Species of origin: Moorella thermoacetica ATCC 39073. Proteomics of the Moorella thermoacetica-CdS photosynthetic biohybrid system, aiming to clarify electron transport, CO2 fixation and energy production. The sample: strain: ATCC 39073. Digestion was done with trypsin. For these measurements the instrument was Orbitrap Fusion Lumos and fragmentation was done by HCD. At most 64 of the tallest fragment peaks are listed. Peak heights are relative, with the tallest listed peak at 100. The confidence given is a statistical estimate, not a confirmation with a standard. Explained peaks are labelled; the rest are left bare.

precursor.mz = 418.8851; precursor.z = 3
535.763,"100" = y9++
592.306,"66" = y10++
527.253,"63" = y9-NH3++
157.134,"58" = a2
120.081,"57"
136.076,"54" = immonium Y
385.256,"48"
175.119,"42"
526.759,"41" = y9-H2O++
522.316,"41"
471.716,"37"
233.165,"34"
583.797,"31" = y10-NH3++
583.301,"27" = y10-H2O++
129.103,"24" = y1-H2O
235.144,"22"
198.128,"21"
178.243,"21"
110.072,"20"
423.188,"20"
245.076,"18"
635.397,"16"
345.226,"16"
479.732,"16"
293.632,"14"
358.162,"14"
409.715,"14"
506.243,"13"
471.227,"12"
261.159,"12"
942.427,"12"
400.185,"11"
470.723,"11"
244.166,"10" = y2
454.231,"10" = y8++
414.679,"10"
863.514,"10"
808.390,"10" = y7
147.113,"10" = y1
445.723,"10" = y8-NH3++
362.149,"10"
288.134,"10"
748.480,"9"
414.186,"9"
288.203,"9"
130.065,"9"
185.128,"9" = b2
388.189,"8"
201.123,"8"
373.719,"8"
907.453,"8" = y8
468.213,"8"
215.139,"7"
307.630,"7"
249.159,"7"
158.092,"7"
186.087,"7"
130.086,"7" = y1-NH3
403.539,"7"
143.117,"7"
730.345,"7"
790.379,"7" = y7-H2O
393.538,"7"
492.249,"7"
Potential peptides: {"ALYVEILGNPK with a calcium ion in place of two protons (+37.947 Da) (unlocalised)": "90%"}
Precursor neutral mass: 1253.633 Da